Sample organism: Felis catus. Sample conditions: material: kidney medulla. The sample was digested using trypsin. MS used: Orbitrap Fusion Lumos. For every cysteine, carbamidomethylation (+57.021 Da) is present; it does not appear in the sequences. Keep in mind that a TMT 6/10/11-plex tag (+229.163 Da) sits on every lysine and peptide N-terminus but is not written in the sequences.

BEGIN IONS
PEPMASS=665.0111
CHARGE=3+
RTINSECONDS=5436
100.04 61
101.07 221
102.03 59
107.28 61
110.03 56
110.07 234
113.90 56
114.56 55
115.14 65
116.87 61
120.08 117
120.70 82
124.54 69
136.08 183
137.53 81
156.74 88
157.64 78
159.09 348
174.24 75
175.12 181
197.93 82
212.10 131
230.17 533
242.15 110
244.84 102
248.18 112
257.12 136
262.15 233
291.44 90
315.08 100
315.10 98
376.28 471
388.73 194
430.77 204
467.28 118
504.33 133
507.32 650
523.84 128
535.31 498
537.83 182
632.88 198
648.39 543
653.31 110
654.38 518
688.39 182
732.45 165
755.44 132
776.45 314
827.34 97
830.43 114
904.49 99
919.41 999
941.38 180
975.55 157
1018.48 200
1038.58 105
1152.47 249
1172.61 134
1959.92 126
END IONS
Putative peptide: FSALQQAVPTENTDSR
Confidence in the match: 99%
Elemental formula: C82[13C]4H138N23[15N]O30
Monoisotopic mass: 1992.0115 Da
Error: -0.0 ppm
Explained intensity: 42%
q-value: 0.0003
Order not shown by the fragments: F1-A3, Q6-A7, P9-D14
Identified fragments: y8+ = 919.41; a3+ = 507.32; b4+ = 648.39; whole tag = 230.17; b3+ = 535.31; b5+ = 776.45; y2+ = 262.15; imm. Q = 101.07; y9+ = 1018.48; y1+ = 175.12; b7+ = 975.55; imm. F = 120.08